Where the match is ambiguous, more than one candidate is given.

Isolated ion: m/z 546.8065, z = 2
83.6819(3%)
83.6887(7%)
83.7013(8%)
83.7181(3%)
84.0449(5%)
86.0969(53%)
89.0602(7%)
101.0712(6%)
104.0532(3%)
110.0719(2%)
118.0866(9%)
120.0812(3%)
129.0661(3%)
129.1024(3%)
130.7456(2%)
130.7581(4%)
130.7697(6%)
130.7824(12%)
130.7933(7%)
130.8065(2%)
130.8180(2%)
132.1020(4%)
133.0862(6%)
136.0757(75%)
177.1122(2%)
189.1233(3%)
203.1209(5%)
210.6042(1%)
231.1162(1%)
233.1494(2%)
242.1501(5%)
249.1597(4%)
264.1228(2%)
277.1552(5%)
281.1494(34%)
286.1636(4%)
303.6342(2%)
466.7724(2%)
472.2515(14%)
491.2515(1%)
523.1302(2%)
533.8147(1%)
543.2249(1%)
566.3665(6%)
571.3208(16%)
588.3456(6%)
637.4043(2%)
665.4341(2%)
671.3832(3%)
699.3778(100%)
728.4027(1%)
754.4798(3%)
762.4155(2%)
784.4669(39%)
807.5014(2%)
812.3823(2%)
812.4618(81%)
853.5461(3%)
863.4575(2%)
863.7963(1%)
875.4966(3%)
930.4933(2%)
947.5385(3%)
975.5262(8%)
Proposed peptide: RLSDVQIYV (99%)
Chemical formula: C49H81N13O15; Calculated monoisotopic mass: 1091.5975 Da; Explained intensity: 75%; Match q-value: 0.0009; Protein's organism: Homo sapiens; Residues the ladder does not order: R1-D4
Fragment assignments:
83.6819(3%) (unassigned)
83.6887(7%) (unassigned)
83.7013(8%) (unassigned)
83.7181(3%) (unassigned)
84.0449(5%) (Q-NH3 immonium)
86.0969(53%) (L/I immonium)
89.0602(7%) (unassigned)
101.0712(6%) (Q immonium)
104.0532(3%) (unassigned)
110.0719(2%) (unassigned)
118.0866(9%) (y1)
120.0812(3%) (unassigned)
129.0661(3%) (unassigned)
129.1024(3%) (unassigned)
130.7456(2%) (unassigned)
130.7581(4%) (unassigned)
130.7697(6%) (unassigned)
130.7824(12%) (unassigned)
130.7933(7%) (unassigned)
130.8065(2%) (unassigned)
130.8180(2%) (unassigned)
132.1020(4%) (unassigned)
133.0862(6%) (unassigned)
136.0757(75%) (Y immonium)
177.1122(2%) (unassigned)
189.1233(3%) (unassigned)
203.1209(5%) (unassigned)
210.6042(1%) (unassigned)
231.1162(1%) (unassigned)
233.1494(2%) (unassigned)
242.1501(5%) (internal QI)
249.1597(4%) (unassigned)
264.1228(2%) (unassigned)
277.1552(5%) (b5-H2O 2+)
281.1494(34%) (y2)
286.1636(4%) (b5 2+)
303.6342(2%) (unassigned)
466.7724(2%) (unassigned)
472.2515(14%) (b4)
491.2515(1%) (unassigned)
523.1302(2%) (unassigned)
533.8147(1%) (unassigned)
543.2249(1%) (unassigned)
566.3665(6%) (unassigned)
571.3208(16%) (b5)
588.3456(6%) (unassigned)
637.4043(2%) (unassigned)
665.4341(2%) (unassigned)
671.3832(3%) (a6)
699.3778(100%) (b6)
728.4027(1%) (unassigned)
754.4798(3%) (unassigned)
762.4155(2%) (unassigned)
784.4669(39%) (a7)
807.5014(2%) (unassigned)
812.3823(2%) (unassigned)
812.4618(81%) (b7)
853.5461(3%) (unassigned)
863.4575(2%) (unassigned)
863.7963(1%) (unassigned)
875.4966(3%) (unassigned)
930.4933(2%) (unassigned)
947.5385(3%) (unassigned)
975.5262(8%) (b8)

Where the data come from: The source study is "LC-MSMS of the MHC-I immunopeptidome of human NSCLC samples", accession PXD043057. The sample was obtained from Homo sapiens. The sample: material: lung tumor tissue; clinical group: non-small cell lung carcinoma; extract: MHC class I immunoprecipitation (W6/32), eluted peptides. A protease was not used on the sample before the peptides were measured. Data were collected on orbitrap.